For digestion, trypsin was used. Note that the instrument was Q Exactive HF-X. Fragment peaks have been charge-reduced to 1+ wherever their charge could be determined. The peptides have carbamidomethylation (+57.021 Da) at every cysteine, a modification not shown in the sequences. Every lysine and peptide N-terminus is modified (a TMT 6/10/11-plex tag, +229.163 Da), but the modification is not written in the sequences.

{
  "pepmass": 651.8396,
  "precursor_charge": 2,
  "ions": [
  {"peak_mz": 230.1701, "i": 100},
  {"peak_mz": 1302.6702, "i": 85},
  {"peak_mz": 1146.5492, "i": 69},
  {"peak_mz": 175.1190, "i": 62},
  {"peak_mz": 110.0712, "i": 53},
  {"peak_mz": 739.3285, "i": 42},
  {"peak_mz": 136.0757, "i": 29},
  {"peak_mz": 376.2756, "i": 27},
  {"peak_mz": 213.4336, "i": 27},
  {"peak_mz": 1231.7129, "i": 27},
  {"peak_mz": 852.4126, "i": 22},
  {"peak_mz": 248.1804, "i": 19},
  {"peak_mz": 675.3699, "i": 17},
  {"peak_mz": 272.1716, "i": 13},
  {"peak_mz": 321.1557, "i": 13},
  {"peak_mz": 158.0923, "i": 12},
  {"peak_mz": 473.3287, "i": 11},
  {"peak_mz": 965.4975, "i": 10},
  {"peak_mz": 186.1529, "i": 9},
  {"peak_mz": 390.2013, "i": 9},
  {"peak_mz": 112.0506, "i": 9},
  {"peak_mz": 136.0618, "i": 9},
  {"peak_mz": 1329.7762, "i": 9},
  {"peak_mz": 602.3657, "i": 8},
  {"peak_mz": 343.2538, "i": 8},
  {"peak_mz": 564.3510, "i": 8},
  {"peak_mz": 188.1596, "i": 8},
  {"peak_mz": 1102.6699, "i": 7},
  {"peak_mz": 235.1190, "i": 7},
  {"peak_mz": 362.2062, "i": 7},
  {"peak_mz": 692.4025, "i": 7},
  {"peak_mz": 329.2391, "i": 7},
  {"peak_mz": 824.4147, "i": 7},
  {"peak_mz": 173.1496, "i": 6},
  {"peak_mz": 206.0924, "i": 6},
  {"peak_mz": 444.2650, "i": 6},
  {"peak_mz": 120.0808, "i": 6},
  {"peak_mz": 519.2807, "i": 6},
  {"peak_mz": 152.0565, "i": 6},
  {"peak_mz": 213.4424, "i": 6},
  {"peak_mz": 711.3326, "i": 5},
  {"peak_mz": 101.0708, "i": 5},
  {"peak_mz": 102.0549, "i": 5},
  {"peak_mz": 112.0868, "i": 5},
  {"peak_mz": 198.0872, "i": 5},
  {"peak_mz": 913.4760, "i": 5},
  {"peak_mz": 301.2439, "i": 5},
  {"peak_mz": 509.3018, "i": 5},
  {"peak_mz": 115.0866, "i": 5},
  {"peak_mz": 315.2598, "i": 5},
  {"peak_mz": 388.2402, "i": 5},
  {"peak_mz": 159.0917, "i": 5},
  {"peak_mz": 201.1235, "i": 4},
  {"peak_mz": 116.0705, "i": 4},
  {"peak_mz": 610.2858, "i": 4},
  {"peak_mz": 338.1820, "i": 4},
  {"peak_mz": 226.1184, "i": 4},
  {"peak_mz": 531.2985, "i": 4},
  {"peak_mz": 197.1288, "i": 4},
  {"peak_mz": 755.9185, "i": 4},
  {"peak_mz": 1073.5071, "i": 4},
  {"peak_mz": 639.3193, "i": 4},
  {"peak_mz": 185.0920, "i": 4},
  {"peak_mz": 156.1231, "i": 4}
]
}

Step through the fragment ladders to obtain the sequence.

Precursor m/z 651.8396 at 2+ works out to 1301.665 Da neutral mass.

y series, C-terminal end first, starting from the mass of water plus a proton (19.018):
y1 175.1190: +156.1012 = R
y2 338.1820: +163.0630 = Y
y4 564.3510: +226.1690 = possibly L/I + L/I
y(n) 913.4760: +349.1250 = possibly W + Y
From the last y ion to the whole peptide (MH+): 389.20 = C(+57.02) with the terminal +229.16

b series, N-terminal end first, starting from the mass of a proton (1.007):
b1 390.2013: +389.1940 = C(+57.02) with the terminal +229.16
b3 610.2858: +220.0845 = possibly G + Y
b4 739.3285: +129.0427 = E
b5 852.4126: +113.0841 = L/I
b6 965.4975: +113.0849 = L/I
From the last b ion to the whole peptide (MH+, less water): 319.16 = possibly R + Y

Partial sequence: C<220.0845>ELLYR. L = Leu or Ile.

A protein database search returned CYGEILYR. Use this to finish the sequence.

Gap 220.0845 -> YG (220.085)
Whole peptide: calculated 1301.664 Da, measured 1301.665.

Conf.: very high
Marked peaks: 175.1190: y1 +R | 338.1820: y2 +Y | 564.3510: y4 +IL | 913.4760: y7 +YGE | 390.2013: b1 +C | 610.2858: b3 +YG | 739.3285: b4 +E | 852.4126: b5 +I | 965.4975: b6 +L | 158.0923: y1-NH3 | 321.1557: y2-NH3 | 362.2062: a1 | 711.3326: a4 | 824.4147: a5 | 1302.6702: precursor | 519.2807: internal EILY | 102.0549: imm. E | 112.0868: imm. R-NH3 | 136.0757: imm. Y | 230.1701: whole tag